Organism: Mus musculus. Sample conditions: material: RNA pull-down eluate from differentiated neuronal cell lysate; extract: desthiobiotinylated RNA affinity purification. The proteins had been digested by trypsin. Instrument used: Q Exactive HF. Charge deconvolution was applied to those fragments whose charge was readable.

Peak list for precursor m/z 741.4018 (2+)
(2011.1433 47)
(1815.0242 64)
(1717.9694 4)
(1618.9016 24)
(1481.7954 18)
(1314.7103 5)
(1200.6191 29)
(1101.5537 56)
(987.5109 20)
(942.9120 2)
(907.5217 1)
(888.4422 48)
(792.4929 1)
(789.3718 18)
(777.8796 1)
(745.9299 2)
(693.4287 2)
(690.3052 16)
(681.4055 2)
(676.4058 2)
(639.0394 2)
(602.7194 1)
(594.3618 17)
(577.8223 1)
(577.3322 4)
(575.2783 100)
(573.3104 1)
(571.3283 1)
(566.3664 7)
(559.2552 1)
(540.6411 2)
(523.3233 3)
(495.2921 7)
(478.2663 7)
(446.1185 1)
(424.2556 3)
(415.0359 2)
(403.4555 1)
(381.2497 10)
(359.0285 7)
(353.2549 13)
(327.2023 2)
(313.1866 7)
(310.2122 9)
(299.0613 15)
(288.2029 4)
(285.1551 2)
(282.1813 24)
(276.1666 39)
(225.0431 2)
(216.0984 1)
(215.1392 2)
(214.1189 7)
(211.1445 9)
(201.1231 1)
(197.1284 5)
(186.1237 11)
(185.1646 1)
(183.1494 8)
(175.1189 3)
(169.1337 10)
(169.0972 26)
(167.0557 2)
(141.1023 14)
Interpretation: APIVNVVVDPSDTR [0.99]
PTMs: none | Theoretical neutral mass: 1480.7886 Da | Error: +0.3 ppm | Cleavages seen: 10 of 13 | Protein: Non-SMC condensin I complex, subunit G (Ncapg, E9PWG6) | Species: Mus musculus | Measured neutral mass: 1480.789 Da | Residues the ladder does not order: A1-P2, P10-D12
Peaks accounted for: 141.10 is a2; 169.10 is b2; 175.12 is y1; 183.15 is internal-PI-CO; 186.12 is internal-VN-CO; 211.14 is internal-PI; 214.12 is internal-VN; 276.17 is y2; 282.18 is b3; 310.21 is internal-PIV; 313.19 is internal-VNV; 327.20 is internal-IVN; 353.25 is a4; 381.25 is b4; 424.26 is internal-PIVN; 478.27 is b5-NH3; 495.29 is b5; 523.32 is internal-PIVNV; 566.37 is a6; 575.28 is y5; 577.33 is b6-NH3; 594.36 is b6; 676.41 is b7-NH3; 690.31 is y6; 693.43 is b7; 789.37 is y7; 792.49 is b8; 888.44 is y8; 907.52 is b9; 987.51 is y9; 1101.55 is y10; 1200.62 is y11; 1481.80 is precursor